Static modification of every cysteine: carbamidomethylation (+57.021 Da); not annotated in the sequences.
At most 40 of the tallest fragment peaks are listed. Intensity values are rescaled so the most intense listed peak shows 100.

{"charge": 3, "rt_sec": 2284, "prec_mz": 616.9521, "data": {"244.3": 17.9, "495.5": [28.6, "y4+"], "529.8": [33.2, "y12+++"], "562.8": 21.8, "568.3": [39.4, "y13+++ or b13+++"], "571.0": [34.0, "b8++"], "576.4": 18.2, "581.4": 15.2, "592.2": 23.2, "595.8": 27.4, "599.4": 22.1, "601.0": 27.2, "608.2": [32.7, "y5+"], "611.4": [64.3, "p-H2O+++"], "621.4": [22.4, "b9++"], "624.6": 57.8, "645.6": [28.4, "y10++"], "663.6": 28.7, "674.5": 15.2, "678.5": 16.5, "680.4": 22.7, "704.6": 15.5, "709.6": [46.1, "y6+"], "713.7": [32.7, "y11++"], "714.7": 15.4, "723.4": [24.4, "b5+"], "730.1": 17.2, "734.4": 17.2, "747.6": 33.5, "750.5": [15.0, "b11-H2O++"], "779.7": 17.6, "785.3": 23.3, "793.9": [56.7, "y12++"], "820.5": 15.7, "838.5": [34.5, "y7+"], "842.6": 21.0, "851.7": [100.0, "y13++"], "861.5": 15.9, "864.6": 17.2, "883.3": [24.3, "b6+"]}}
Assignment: FDCHYCKETLYGKK
Confidence: 99%
Modified residues: only the fixed ones; Monoisotopic mass: 1847.8335 Da; Precursor mass error: +0.5 ppm; From protein: Four and a half LIM domains protein 2 (FHL2, A0A6J0STJ7); Neutral mass: 1847.834 Da; Order not shown by the fragments: Y11-K14

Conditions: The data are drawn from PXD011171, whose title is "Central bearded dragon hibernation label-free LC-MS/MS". Species: Pogona vitticeps. Enzymatic digestion was performed using trypsin. The instrument used was Orbitrap Fusion Lumos. Fragment masses are of low resolution, good to about 0.5 m/z.